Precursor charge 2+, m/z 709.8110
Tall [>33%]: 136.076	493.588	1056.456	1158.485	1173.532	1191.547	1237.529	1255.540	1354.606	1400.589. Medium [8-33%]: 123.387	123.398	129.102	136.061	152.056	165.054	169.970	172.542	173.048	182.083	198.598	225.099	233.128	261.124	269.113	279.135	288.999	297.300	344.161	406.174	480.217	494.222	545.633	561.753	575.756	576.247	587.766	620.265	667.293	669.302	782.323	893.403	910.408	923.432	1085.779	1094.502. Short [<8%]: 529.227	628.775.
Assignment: YPTM(ox)KDFNHSY 99%
Modified residues: oxidation on M4 | Elemental formula: C64H87N15O20S | Monoisotopic mass: 1417.5973 Da | Intensity explained: 50% | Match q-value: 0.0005 | Taxon: Homo sapiens | Residues whose order the peaks leave open: F7-N8
Explained peaks: {"y1 +Y": 182.08, "y2 +S": 269.11, "y3 +H": 406.17, "y5 +FN": 667.29, "y6 +D": 782.32, "y7 +K": 910.41, "y8^2+ +M(ox)": 529.23, "y9 +T": 1158.49, "y10 +P": 1255.54, "b2 +YP": 261.12, "b9^2+": 575.76, "b10 +S": 1237.53, "y10-64": 1191.55, "b3-18": 344.16, "b5-17": 620.27, "b10-64": 1173.53, "a2": 233.13, "Imm-Y": 136.08}

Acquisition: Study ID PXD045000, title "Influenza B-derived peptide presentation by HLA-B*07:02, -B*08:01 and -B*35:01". Sample organism: Homo sapiens. The sample: strain: C1R.B*35:01; material: B-lymphoblastoid cells; genotype: transfected with HLA-B*35:01; treatment: uninfected; extract: HLA class I peptides immunopurified with W6/32 antibody; fraction: pool 7. Take into account that no protease digestion was applied to these peptides. Spectra were acquired on Q Exactive.